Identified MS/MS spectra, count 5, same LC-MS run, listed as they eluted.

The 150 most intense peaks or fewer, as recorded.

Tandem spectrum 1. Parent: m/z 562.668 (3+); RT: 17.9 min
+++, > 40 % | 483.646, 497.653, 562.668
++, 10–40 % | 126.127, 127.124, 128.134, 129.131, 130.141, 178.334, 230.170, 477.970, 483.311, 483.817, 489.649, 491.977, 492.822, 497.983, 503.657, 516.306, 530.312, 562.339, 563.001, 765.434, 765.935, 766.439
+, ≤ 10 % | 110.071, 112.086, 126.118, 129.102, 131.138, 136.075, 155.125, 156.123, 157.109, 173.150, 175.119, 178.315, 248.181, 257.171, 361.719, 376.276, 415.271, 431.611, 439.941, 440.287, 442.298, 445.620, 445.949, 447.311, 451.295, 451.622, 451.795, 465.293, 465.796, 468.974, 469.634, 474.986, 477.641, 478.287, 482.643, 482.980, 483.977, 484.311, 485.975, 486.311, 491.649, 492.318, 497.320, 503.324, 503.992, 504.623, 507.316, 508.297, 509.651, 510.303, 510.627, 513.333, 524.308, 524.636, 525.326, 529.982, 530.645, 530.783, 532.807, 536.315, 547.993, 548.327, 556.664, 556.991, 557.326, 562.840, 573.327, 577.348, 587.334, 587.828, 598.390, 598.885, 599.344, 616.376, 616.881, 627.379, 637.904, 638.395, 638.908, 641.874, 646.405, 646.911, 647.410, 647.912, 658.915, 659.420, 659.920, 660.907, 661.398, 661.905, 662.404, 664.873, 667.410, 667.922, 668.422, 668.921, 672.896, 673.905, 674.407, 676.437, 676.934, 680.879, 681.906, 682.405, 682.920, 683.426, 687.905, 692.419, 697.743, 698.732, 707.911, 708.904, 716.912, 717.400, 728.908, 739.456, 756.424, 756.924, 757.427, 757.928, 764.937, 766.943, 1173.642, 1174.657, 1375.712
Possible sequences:
1) (+229.16)-K(+229.16)QNTENHK(+229.16) | probable
Molecular formula: C64[13C]12H127N18[15N]3O21
Matched intensity: 28%
Labelled peaks:
ion	m/z
y(1)	376.28
y(2)	513.33
y(2)++	257.17
y(3)	627.38
y(4)	756.42
b(3)++	415.27
b(5)++	530.31
b(6)	1173.64
b(6)++	587.33
prec-H2O+++	556.66
prec-NH3+++	556.99
prec+++	562.67
imm H	110.07
tag ion	230.17
reporter ion	126.12
reporter ion	126.13
reporter ion	127.12
reporter ion	128.13
reporter ion	129.13
reporter ion	130.14
reporter ion	131.14
prec-NH3+++ 13C	557.33
prec+++ 13C	563.00

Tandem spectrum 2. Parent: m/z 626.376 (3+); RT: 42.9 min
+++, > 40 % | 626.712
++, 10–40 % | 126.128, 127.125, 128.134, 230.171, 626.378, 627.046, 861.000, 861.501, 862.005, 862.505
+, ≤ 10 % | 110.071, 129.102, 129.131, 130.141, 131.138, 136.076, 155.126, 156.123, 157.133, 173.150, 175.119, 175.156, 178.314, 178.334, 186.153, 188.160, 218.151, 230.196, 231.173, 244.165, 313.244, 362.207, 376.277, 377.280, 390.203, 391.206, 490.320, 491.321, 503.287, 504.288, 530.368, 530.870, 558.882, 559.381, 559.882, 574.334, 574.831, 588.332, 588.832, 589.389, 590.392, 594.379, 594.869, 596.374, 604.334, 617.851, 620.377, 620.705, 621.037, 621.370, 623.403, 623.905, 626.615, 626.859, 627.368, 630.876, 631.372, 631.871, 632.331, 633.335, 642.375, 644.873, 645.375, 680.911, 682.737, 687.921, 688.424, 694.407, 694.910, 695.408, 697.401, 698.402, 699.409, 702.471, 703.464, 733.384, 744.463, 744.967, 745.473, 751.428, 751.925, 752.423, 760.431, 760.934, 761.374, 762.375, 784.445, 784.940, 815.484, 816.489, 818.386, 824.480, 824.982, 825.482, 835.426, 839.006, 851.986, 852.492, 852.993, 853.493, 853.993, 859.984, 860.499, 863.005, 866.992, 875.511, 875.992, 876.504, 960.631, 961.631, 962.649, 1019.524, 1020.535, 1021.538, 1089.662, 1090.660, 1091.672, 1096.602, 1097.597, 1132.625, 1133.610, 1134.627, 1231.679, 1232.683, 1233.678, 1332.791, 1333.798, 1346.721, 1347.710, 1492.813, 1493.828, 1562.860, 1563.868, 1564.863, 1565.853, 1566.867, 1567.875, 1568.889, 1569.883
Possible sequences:
1) (+229.16)-C(+57.02)LEEGK(+229.16)LVNK(+229.16) | secure
Molecular formula: C74[13C]12H148N17[15N]3O23S
Matched intensity: 35%
Labelled peaks:
ion	m/z
y(1)	376.28
y(2)	490.32
y(3)	589.39
y(4)	702.47
y(5)++	530.37
y(6)++	558.88
y(7)++	623.40
y(8)++	687.92
y(9)++	744.46
b(1)	390.20
b(2)	503.29
b(3)	632.33
b(4)	761.37
b(6)++	588.33
b(7)++	644.87
b(8)++	694.41
b(9)++	751.43
a(1)	362.21
a(3)	604.33
prec-H2O+++	620.38
prec-NH3+++	620.71
prec+++	626.38
tag ion	230.17
reporter ion	126.13
reporter ion	127.13
reporter ion	128.13
reporter ion	129.13
reporter ion	130.14
reporter ion	131.14
tag ion 13C	231.17
y(1) 13C	377.28
b(1) 13C	391.21
y(2) 13C	491.32
b(2) 13C	504.29
y(5)++ 13C	530.87
y(6)++ 13C	559.38
y(6)++ 13C2	559.88
b(6)++ 13C	588.83
y(3) 13C	590.39
prec-NH3+++ 13C	621.04
prec-NH3+++ 13C2	621.37
y(7)++ 13C	623.91
b(3) 13C	633.34
b(7)++ 13C	645.38
y(8)++ 13C	688.42
b(4) 13C	762.38

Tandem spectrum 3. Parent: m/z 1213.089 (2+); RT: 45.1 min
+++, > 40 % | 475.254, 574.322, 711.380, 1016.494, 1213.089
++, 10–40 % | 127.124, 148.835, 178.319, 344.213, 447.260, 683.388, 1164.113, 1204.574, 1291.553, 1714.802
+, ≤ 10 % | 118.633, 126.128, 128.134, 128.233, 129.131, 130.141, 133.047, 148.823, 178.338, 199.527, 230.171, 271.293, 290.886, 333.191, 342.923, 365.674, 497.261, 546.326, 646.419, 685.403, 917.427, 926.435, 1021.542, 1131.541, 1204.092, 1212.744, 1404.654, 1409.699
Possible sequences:
1) (+229.16)-NMVHPNVIC(+57.02)DGC(+57.02)NGPVVGTR | secure
Molecular formula: C97[13C]4H166N31[15N]O31S3
Matched intensity: 81%
Labelled peaks:
ion	m/z
y(3)	333.19
y(7)	685.40
y(10)	1016.49
y(12)	1291.55
y(16)	1714.80
y(17)++	926.44
b(1)	344.21
b(2)	475.25
b(3)	574.32
b(4)	711.38
b(7)	1021.54
b(10)	1409.70
y(17)-H2O++	917.43
a(2)	447.26
a(3)	546.33
a(4)	683.39
prec-H2O++	1204.09
prec-NH3++	1204.57
prec++	1213.09
tag ion	230.17
reporter ion	126.13
reporter ion	127.12
reporter ion	128.13
reporter ion	129.13
reporter ion	130.14

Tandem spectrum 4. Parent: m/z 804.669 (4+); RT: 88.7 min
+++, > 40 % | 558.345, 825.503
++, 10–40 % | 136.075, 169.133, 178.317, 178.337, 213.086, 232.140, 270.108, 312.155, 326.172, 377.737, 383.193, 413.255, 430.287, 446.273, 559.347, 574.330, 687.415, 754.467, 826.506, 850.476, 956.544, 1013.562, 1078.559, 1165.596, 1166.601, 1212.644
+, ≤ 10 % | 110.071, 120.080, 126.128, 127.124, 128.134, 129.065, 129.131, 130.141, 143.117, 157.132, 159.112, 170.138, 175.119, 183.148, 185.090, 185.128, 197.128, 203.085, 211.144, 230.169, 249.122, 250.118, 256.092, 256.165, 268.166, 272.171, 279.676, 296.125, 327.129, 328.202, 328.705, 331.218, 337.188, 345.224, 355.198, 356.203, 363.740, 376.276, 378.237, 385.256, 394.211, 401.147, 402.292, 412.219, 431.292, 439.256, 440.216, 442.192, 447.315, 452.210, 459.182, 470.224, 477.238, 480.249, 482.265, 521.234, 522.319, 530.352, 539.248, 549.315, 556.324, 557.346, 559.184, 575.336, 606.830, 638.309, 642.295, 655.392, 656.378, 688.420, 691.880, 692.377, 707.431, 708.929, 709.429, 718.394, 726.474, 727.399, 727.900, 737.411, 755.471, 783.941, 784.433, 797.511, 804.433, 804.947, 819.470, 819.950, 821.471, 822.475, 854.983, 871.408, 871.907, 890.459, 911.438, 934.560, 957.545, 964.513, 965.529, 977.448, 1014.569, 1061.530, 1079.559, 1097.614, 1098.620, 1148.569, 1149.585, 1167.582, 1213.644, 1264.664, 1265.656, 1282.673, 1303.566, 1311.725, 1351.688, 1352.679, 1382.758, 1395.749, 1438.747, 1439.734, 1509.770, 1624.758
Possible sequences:
1) (+229.16)-TVQPVAMGPDGLPVDASSVSNNYIQTLGR | secure
Molecular formula: C136[13C]4H228N37[15N]O46S
Matched intensity: 65%
Labelled peaks:
ion	m/z
y(1)	175.12
y(2)	232.14
y(3)	345.22
y(4)	446.27
y(5)	574.33
y(6)	687.42
y(7)	850.48
y(8)	964.51
y(9)	1078.56
y(10)	1165.60
y(11)	1264.66
y(12)	1351.69
y(14)	1509.77
b(1)	331.22
b(2)	430.29
b(3)	558.35
b(4)	655.39
b(5)	754.47
b(6)	825.50
b(7)	956.54
b(8)	1013.56
b(11)	1282.67
b(12)	1395.75
y(3)-NH3	328.20
y(5)-H2O	556.32
y(9)-NH3	1061.53
y(10)-NH3	1148.57
a(2)	402.29
a(3)	530.35
a(5)	726.47
a(6)	797.51
internal PV-CO	169.13
internal LP-CO	183.15
internal PV	197.13
internal AM	203.09
internal LP	211.14
internal PD	213.09
internal PVA	268.17
internal GPD	270.11
internal PVD	312.16
internal GPDG	327.13
internal PDGL	383.19
internal MGPD	401.15
internal PVDAS	470.22
internal PDGLP	480.25
imm Y	136.08
tag ion	230.17
reporter ion	126.13
reporter ion	127.12
reporter ion	128.13
reporter ion	129.13
reporter ion	130.14
internal PV-CO 13C	170.14
b(2) 13C	431.29
b(3) 13C	559.35
y(5) 13C	575.34
y(6) 13C	688.42
b(5) 13C	755.47
b(6) 13C	826.51
b(7) 13C	957.55
b(8) 13C	1014.57
y(9) 13C	1079.56
y(10) 13C	1166.60

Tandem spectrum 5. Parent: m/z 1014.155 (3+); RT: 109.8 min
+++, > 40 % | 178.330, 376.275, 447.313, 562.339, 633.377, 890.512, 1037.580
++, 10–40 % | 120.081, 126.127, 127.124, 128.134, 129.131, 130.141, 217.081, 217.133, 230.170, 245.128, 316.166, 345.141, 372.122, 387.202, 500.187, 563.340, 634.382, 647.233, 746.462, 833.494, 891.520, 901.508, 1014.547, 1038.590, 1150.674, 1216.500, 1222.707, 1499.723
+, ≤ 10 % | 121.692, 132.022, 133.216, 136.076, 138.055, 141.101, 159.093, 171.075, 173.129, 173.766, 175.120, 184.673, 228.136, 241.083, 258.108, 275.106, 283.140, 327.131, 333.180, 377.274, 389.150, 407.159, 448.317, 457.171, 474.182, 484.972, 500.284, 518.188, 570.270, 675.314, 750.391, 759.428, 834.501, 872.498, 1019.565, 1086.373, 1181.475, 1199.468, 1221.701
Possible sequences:
1) (+42.01)-MTDQENNNNISSNPFAALFGSLADAK(+229.16) | secure
Molecular formula: C127[13C]4H203N34[15N]O46S
Matched intensity: 78%
Labelled peaks:
ion	m/z
y(1)	376.28
y(2)	447.31
y(3)	562.34
y(4)	633.38
y(5)	746.46
y(6)	833.49
y(7)	890.51
y(8)	1037.58
y(9)	1150.67
y(10)	1221.70
b(2)	275.11
b(4)	518.19
b(5)	647.23
b(10)	1216.50
y(7)-H2O	872.50
y(8)-H2O	1019.57
b(3)-H2O	372.12
b(4)-H2O	500.19
b(9)-NH3	1086.37
b(10)-NH3	1199.47
internal TD	217.08
internal PF-CO	217.13
internal NI	228.14
internal PF	245.13
internal QE	258.11
internal PFA	316.17
internal TDQ-H2O	327.13
internal TDQ	345.14
internal PFAA	387.20
internal TDQE	474.18
internal PFAAL	500.28
imm F	120.08
tag ion	230.17
reporter ion	126.13
reporter ion	127.12
reporter ion	128.13
reporter ion	129.13
reporter ion	130.14
y(2) 13C	448.32
y(3) 13C	563.34
y(4) 13C	634.38
y(6) 13C	834.50
y(7) 13C	891.52
y(8) 13C	1038.59
y(10) 13C	1222.71

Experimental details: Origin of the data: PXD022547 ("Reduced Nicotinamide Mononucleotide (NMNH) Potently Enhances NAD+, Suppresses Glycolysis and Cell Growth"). The analysed material came from Homo sapiens. The sample: material: cultured cells. Cleavage enzyme: trypsin. The instrument was Orbitrap Fusion Lumos, and the fragmentation method was HCD.